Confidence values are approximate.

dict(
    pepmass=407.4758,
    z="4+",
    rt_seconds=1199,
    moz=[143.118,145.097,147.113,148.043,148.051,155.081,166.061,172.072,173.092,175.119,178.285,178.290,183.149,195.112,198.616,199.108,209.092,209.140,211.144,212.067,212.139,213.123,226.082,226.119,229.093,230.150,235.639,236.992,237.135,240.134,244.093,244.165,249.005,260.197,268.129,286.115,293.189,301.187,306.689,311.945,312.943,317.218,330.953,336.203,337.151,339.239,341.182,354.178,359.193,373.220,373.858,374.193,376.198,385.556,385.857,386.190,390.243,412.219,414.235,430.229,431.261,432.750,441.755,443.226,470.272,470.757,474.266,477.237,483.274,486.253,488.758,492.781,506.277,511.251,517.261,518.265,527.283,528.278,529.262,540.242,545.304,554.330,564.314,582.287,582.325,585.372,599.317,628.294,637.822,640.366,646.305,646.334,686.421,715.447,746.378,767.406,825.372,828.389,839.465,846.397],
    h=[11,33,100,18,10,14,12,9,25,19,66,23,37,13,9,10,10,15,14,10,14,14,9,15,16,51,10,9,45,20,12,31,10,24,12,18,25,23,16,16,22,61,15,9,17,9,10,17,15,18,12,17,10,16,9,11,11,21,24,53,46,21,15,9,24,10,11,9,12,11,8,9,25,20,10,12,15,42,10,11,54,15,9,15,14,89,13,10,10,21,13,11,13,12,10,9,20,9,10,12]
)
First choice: ATKEPIKNEANNGLK
Probability correct: 0.99
Modified residues: none
Chemical formula: C69H119N21O24
Monoisotopic mass: 1625.8737 Da
Mass error: +0.3 ppm
Source protein: Peptidyl-prolyl cis-trans isomerase B (ppiB, P23869)
Species: Escherichia coli
Measured neutral mass: 1625.874 Da
Stretches of unproven order: A1-T2, K7-N8
Peaks accounted for: 147.113 y1, 260.197 y2, 317.218 y3, 431.261 y4, 545.304 y5, 173.092 b2, 301.187 b3, 430.229 b4, 527.283 b5, 640.366 b6, 441.755 b8²⁺, 506.277 b9²⁺, 414.235 y4-NH3, 528.278 y5-NH3, 599.317 y6-NH3, 155.081 b2-H2O, 412.219 b4-H2O, 432.750 b8-H2O²⁺, 145.097 a2, 286.115 int. NNG, 339.239 int. PIK, 341.182 int. TKE-H2O, 359.193 int. TKE, 443.226 int. KNEA, 582.325 int. PIKNE

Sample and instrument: This one is from Escherichia coli. Sample details: run type: fraction series; strain: K12; material: affinity pull-down eluate from cell lysate; genotype: SPA-tagged rpoB; treatment: anti-FLAG pull-down, bait RpoB; extract: sulfo-SDA crosslinked tryptic peptides, peptide size exclusion fraction; fraction: SEC fraction 11. Protease used: trypsin. Note that the instrument was Orbitrap Fusion Lumos.